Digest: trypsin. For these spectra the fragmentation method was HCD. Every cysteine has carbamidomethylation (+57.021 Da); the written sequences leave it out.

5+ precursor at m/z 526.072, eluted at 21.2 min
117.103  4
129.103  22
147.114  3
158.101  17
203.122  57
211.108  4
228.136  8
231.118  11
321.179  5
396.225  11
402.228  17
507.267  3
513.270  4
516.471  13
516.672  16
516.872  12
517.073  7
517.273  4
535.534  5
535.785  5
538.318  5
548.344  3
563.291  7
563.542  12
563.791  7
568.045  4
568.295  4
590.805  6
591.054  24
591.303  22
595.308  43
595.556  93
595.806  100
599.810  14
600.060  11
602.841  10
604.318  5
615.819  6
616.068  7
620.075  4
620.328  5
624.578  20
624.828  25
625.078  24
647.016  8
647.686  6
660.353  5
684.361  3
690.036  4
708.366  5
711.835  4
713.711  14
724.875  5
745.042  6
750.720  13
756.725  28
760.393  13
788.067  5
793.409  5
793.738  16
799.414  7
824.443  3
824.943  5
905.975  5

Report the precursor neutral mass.
Neutral mass: 2625.324 Da; formula: (m/z − 1.00728) × 5.

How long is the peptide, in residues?
22 residues in total.

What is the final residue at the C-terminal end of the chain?
Lysine, i.e. K.

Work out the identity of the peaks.
147.11 [y1]; 321.18 [y3]; 548.34 [y5]; 538.32 [y9++]; 602.84 [y10++]; 402.23 [y10+++]; 660.35 [y11++]; 724.88 [y12++]; 760.39 [y13++]; 507.27 [y13+++]; 824.44 [y14++]; 905.98 [y15++]; 604.32 [y15+++]; 647.02 [y16+++]; 690.04 [y17+++]; 713.71 [y18+++]; 756.73 [y19+++]; 799.41 [y20+++]; 231.12 [b2]; 711.84 [b12++]; 129.10 [y1-H2O]; 203.12 [a2]; 824.94 [y14++ isotope]

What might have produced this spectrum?
MVQEAEKYKAEDEKQRDKVSSK, probability 99%

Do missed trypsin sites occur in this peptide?
Missed sites: 5, after K7, K9, K14, R16 and K18.

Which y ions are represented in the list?
y1, y3, y5, y9, y10, y11, y12, y13, y14, y15, y16, y17, y18, y19 and y20.

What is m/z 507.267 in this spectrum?
The signal at m/z 507.267 corresponds to y13+++, namely the last 13 residues (AEDEKQRDKVSSK), charge 3+.